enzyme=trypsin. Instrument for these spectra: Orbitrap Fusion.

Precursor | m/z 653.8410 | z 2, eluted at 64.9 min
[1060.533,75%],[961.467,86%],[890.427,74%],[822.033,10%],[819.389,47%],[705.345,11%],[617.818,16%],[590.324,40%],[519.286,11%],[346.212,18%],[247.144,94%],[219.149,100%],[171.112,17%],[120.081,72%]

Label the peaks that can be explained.
120.08 -> imm(F), 171.11 -> internal-VA, 219.15 -> a2, 247.14 -> b2, 346.21 -> b3, 519.29 -> y5, 590.32 -> y6, 705.35 -> y7, 819.39 -> y8, 890.43 -> y9, 961.47 -> y10, 1060.53 -> y11

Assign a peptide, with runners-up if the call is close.
FVVAANDAGSISR
Conf.: 0.99

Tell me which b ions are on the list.
b2 and b3.

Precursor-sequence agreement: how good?
The calculated m/z equals 653.8411; accordingly, the error equals -0.2 ppm.

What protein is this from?
SAM-dependent MTase RsmB/NOP-type domain-containing protein (CHLRE_03g179860v5, A0A2K3DXQ0), residues 149 to 161.